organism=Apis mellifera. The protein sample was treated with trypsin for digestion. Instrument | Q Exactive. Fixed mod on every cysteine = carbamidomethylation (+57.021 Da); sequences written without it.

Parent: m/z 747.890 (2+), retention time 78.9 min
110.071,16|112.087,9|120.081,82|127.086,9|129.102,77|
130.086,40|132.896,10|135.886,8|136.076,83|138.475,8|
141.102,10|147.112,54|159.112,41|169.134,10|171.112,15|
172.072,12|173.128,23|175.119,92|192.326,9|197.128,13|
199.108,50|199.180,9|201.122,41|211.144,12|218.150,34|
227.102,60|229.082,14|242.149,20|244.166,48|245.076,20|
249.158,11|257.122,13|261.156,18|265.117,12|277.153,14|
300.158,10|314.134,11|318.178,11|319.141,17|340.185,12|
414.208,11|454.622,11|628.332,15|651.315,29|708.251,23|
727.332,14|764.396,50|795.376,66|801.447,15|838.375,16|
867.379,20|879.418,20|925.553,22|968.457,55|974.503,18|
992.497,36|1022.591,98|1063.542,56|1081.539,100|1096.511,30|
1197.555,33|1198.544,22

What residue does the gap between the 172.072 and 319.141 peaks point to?
The spacing of 147.069 matches phenylalanine (F), whose residue mass is 147.068.

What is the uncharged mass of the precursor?
Neutral mass: 1493.765 Da; formula: (m/z − 1.00728) × 2.

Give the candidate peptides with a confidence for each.
1) GNFLALDLGGTNFR, probability 99%

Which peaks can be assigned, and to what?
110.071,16 n/a|112.087,9 imm R-NH3|120.081,82 imm F|127.086,9 n/a|129.102,77 n/a|
130.086,40 n/a|132.896,10 n/a|135.886,8 n/a|136.076,83 n/a|138.475,8 n/a|
141.102,10 n/a|147.112,54 n/a|159.112,41 n/a|169.134,10 n/a|171.112,15 n/a|
172.072,12 b2|173.128,23 n/a|175.119,92 y1|192.326,9 n/a|197.128,13 n/a|
199.108,50 n/a|199.180,9 n/a|201.122,41 n/a|211.144,12 n/a|218.150,34 n/a|
227.102,60 n/a|229.082,14 n/a|242.149,20 n/a|244.166,48 n/a|245.076,20 n/a|
249.158,11 n/a|257.122,13 n/a|261.156,18 n/a|265.117,12 n/a|277.153,14 n/a|
300.158,10 n/a|314.134,11 n/a|318.178,11 n/a|319.141,17 b3|340.185,12 n/a|
414.208,11 b4-H2O|454.622,11 n/a|628.332,15 n/a|651.315,29 y6|708.251,23 n/a|
727.332,14 n/a|764.396,50 y7|795.376,66 n/a|801.447,15 n/a|838.375,16 n/a|
867.379,20 n/a|879.418,20 y8|925.553,22 n/a|968.457,55 n/a|974.503,18 y9-H2O|
992.497,36 y9|1022.591,98 n/a|1063.542,56 y10|1081.539,100 n/a|1096.511,30 n/a|
1197.555,33 n/a|1198.544,22 n/a

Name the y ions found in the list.
y1, y6, y7, y8, y9 and y10.